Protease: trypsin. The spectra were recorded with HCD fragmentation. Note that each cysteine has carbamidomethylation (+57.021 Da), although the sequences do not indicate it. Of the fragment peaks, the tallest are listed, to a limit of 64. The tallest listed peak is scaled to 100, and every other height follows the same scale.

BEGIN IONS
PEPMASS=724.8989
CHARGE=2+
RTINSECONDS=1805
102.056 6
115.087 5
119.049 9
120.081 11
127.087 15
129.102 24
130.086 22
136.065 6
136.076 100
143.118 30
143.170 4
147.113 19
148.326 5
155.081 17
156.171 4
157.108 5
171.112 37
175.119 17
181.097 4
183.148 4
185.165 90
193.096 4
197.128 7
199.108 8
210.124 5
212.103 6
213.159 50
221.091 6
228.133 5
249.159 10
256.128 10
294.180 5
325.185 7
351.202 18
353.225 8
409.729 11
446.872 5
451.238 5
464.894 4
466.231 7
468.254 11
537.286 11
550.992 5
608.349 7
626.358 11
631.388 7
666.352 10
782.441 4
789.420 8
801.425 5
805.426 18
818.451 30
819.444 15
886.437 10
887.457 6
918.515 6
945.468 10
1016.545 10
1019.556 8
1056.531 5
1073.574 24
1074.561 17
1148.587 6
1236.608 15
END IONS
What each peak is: 147.113: y1, 294.180: y2, 351.202: y3, 466.231: y4, 818.451: y7, 409.729: y7++, 1016.545: y9, 1073.574: y10, 537.286: y10++, 213.159: b2, 129.102: y1-H2O, 130.086: y1-NH3, 801.425: y7-NH3, 666.352: y12-H2O++, 185.165: a2, 127.087: internal-GP-CO, 155.081: internal-GP, 171.112: internal-PT-CO, 181.097: internal-PT-H2O, 193.096: internal-YG-CO, 197.128: internal-PV, 199.108: internal-PT, 221.091: internal-YG, 256.128: internal-GPT, 468.254: internal-PVRD, 120.081: imm F, 136.076: imm Y
Proposed sequence: VLYGPTPVRDGFK [confident]
Molecular formula: C68H105N17O18 | Calculated monoisotopic mass: 1447.7823 Da | Explained intensity: 65% | Observed mass: 1447.783 Da | Order not shown by the fragments: V1-L2, P5-T6, P7-R9